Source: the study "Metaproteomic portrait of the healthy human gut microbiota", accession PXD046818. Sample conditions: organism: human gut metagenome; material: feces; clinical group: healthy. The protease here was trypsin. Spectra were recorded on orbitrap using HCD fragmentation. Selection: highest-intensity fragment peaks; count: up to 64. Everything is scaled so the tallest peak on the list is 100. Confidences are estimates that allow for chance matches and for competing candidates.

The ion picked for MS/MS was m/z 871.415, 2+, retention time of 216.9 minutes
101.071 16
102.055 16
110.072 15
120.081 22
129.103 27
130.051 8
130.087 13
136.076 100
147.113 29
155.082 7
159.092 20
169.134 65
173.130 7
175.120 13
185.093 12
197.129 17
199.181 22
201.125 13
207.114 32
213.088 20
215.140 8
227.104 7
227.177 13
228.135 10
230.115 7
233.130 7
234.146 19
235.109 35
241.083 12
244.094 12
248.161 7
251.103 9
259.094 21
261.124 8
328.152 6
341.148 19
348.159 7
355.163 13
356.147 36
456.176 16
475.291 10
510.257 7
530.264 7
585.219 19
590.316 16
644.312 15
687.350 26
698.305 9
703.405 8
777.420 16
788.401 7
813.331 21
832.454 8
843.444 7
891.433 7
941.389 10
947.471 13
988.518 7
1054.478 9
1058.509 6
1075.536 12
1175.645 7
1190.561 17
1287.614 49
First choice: (fo)-TEPVPDQDELDQLSK
Reliability: 0.75
Close rivals: T(fo)EPVPDQDELDQLSK (0.15)
The doubt is over which residue is modified.
Observed mass: 1740.815 Da
Fragment matches (top candidate):
Q immonium: 101.071
a1: 102.055
y1-H2O: 129.103
b1: 130.051
y1-NH3: 130.087
y1: 147.113
y2: 234.146
b2-H2O: 241.083
b2: 259.094
a3: 328.152
int. PDQ: 341.148
b3: 356.147
int. PDQD: 456.176
y4: 475.291
int. PDQDE: 585.219
y5: 590.316
y11^2: 644.312
int. PDQDEL: 698.305
y6: 703.405
y7: 832.454
y8: 947.471
y9-NH3: 1058.509
y9: 1075.536
y10: 1190.561
y11: 1287.614